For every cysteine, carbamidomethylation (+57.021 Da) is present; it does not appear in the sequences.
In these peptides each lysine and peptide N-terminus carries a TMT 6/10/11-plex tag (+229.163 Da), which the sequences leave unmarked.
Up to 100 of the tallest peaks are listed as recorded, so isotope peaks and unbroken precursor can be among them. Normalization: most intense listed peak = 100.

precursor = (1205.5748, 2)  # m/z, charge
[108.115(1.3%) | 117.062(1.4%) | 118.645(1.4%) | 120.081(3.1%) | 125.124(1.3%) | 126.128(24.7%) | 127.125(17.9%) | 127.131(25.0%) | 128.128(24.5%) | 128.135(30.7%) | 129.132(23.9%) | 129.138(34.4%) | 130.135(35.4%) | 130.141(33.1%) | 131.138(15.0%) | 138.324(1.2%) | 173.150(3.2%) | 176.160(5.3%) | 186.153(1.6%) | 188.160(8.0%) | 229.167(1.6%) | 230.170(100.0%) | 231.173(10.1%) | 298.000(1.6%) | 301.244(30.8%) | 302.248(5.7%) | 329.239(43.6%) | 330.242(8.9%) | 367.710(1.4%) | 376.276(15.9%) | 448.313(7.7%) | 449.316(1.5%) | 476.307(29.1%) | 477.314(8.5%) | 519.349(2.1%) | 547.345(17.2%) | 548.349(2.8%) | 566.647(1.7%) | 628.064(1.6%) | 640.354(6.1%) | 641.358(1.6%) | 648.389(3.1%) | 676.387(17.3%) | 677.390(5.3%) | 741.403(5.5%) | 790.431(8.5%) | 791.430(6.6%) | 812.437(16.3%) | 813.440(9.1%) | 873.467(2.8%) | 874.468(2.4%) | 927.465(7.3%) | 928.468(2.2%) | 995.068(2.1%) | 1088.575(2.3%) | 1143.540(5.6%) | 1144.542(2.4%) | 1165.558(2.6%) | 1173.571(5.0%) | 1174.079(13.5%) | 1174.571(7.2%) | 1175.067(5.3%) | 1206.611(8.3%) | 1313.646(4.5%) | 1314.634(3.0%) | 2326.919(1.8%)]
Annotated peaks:
whole tag	230.17
b1	329.24
reporter ion	130.14
reporter ion	129.14
reporter ion	130.14
a1	301.24
reporter ion	128.14
b2	476.31
reporter ion	127.13
reporter ion	126.13
reporter ion	128.13
reporter ion	129.13
reporter ion	127.13
b4	676.39
b3	547.35
y5	812.44
y1	376.28
reporter ion	131.14
prec-CH4SO++ iso1	1174.08
whole tag iso1	231.17
y5 iso1	813.44
b1 iso1	330.24
b2 iso1	477.31
b5	790.43
a2	448.31
y6	927.47
prec-CH4SO++ iso2	1174.57
b5 iso1	791.43
y3	640.35
a1 iso1	302.25
y8	1143.54
y4	741.40
b4 iso1	677.39
prec-CH4SO++ iso3	1175.07
prec-CH4SO++	1173.57
y10	1313.65
a4	648.39
F immonium	120.08
b6-CH4SO	873.47
b3 iso1	548.35
y8 iso1	1144.54
b6-CH4SO iso1	874.47
y6 iso1	928.47
a3	519.35
y3 iso1	641.36
a2 iso1	449.32
Peptide call: VFAENM[Oxidation]CGLSEDATM[Dioxidation]TK
P(correct): 0.85
Other candidates: anything else [0.15]
Modified residues: oxidation on M6 and dioxidation on M15
Theoretical neutral mass: 2409.1268 Da
Precursor mass error: +3.4 ppm
Bonds covered: 12 of 16
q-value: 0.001
Protein: Myosin-binding protein C, slow-type (Mybpc1, A0A571BEN1)
Position in protein: 974-990
Organism: Mus musculus
Measured neutral mass: 2409.135 Da
Residues whose order the peaks leave open: M6-C7, G8-L9, S10-E11, M15-T16

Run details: Sample organism: Mus musculus. Sample conditions: strain: C57BL/6 background; material: tibialis anterior muscle; health: mixed: healthy and Duchenne muscular dystrophy models; time: 80 weeks of age; multiplexed genotypes: wild type, mdx, mdx52 (3 mice each); fraction: IEF fraction 25. Digestion protease: trypsin. For these measurements the instrument was Q Exactive and fragmentation was done by HCD.